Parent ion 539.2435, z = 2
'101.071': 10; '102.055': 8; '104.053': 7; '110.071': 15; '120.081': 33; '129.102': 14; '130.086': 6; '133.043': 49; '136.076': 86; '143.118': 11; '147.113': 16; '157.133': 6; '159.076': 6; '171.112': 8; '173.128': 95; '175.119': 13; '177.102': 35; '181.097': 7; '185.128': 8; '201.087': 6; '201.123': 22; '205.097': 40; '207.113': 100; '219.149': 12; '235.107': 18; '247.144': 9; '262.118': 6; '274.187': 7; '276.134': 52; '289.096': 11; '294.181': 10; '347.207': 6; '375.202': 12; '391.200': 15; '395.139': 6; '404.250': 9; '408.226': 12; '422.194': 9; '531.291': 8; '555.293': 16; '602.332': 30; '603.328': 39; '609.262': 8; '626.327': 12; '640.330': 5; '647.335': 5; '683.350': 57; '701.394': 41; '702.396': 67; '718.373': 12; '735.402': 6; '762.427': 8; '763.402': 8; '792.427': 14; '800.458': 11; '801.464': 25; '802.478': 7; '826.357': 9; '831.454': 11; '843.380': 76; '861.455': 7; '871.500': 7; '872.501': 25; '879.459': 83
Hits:
1. AYC[+57.0215]GAFNFK - near certain
Mods: carbamidomethylation on C3; Elemental formula: C50H68N12O13S; Precursor mass error: -2.3 ppm; Bond coverage: 7 of 8; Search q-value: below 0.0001; Residues whose order the peaks leave open: A1-Y2
Labelled peaks:
120.081,immonium F
129.102,y1-H2O
130.086,y1-NH3
133.043,immonium C(cam)
136.076,immonium Y
147.113,y1
207.113,a2
235.107,b2
289.096,C[+57.0215]GA internal
294.181,y2
391.200,y3-NH3
395.139,b3
408.226,y3
422.194,y7++
555.293,y4
626.327,y5
683.350,y6
826.357,y7-NH3
843.380,y7
Likely co-fragmented peptide: GFAVVAQEVR/2 at m/z 538.30, with y1 175.119, b2 205.097, y2 274.187, b3 276.134, b4 375.202, y4 531.291, y6 701.394, y7 800.458, y8 871.500

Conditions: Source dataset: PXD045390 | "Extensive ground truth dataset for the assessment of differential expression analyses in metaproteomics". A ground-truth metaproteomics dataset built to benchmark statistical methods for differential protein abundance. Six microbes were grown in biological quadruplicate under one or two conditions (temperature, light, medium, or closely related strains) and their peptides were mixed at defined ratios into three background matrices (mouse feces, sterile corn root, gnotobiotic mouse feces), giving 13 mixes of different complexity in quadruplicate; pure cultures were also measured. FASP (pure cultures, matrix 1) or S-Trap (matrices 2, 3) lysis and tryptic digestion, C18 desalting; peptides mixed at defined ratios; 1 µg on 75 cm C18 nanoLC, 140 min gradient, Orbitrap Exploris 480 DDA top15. enzyme=trypsin. Spectra were recorded on Orbitrap Exploris 480 using HCD fragmentation.